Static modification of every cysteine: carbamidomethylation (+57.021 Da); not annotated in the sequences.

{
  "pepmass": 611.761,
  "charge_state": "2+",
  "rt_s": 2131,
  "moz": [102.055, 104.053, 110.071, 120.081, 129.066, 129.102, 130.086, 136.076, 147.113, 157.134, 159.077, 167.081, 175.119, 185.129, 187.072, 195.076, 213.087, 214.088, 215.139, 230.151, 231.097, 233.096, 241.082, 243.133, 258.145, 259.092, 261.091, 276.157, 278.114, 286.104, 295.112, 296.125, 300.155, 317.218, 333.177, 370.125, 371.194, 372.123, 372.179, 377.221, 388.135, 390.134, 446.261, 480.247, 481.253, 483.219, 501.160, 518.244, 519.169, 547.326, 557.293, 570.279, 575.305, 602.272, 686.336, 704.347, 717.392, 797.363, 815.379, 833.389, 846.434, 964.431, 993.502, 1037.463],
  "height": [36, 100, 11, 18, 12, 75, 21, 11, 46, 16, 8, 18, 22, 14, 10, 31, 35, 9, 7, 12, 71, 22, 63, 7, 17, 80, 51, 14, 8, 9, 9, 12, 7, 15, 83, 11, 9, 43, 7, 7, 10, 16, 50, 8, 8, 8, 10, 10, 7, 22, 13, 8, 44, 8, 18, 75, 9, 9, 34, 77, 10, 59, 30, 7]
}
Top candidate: EEMEEELGEK [99%]
Mods: none
Monoisotopic mass: 1221.5071 Da
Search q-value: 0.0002
Neutral mass: 1221.507 Da
Residues whose order the peaks leave open: none
Fragment annotation: 102.055 a1 | 104.053 imm(M) | 129.102 y1-18 | 130.086 y1-17 | 147.113 y1 | 159.077 internal GE-28 | 187.072 internal GE | 215.139 internal EL-28 | 231.097 a2 | 233.096 internal EM-28 | 241.082 b2-18 | 243.133 internal EL | 258.145 y2-18 | 259.092 b2 | 261.091 internal EM | 276.157 y2 | 300.155 internal ELG | 333.177 y3 | 370.125 internal EEE-18 | 372.123 b3-18 | 372.179 internal EEL | 388.135 internal EEE | 390.134 b3 | 446.261 y4 | 557.293 y5-18 | 575.305 y5 | 686.336 y6-18 | 704.347 y6 | 815.379 y7-18 | 833.389 y7 | 964.431 y8
Looks chimeric with: TKFETEQALR, 2+, precursor 611.83. Ions: 175.119 y1 | 230.151 b2 | 377.221 b3 | 717.392 y6 | 846.434 y7 | 993.502 y8

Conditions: The study's record names Homo sapiens and Mus musculus. Experimental condition: material: pancreatic islets. Digestion: trypsin. Instrument: Q Exactive; fragmentation: HCD.